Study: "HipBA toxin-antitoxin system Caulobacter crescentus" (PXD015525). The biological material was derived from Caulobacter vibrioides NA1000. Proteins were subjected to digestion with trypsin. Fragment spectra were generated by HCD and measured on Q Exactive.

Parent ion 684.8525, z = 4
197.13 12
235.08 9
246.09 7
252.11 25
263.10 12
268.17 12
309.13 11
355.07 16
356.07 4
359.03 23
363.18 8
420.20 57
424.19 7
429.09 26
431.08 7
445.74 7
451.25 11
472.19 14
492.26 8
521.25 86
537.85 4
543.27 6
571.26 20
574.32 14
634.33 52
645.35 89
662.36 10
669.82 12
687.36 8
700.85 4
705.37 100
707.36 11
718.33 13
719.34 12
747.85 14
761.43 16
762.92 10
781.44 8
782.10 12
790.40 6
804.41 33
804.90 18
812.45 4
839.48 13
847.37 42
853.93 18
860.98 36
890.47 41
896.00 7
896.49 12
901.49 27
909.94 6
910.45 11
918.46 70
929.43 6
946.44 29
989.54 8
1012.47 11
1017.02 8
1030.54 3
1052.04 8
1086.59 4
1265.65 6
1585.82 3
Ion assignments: 363.18 is y3 | 420.20 is y4 | 521.25 is y5 | 634.33 is y6 | 705.37 is y7 | 901.49 is y9 | 451.25 is y9^2 | 1030.54 is y10 | 252.11 is b2 | 309.13 is b3 | 472.19 is b4 | 571.26 is b5 | 718.33 is b6 | 847.37 is b7 | 424.19 is b7^2 | 946.44 is b8 | 669.82 is b12^2 | 719.34 is b13^2 | 747.85 is b14^2 | 804.41 is b15^2 | 853.93 is b16^2 | 918.46 is b17^2 | 1052.04 is b20^2 | 687.36 is y7-H2O | 235.08 is b2-NH3 | 929.43 is b8-NH3 | 909.94 is b17-NH3^2 | 543.27 is a5 | 197.13 is int VP | 246.09 is int GMG | 268.17 is int PVA | 492.26 is int PSAHV | 910.45 is b17-NH3^2 13C
Peptide call: NHGYVFEVPSAHVGLVEPVALTGMGR
Conf.: secure, 99%
Other contenders: none found
Mass error: -1.6 ppm; Share of listed intensity explained: 63%; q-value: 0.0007; Measured neutral mass: 2735.381 Da; Order taken from the database: N1-H2, P9-H12, P18-V19, M24-R26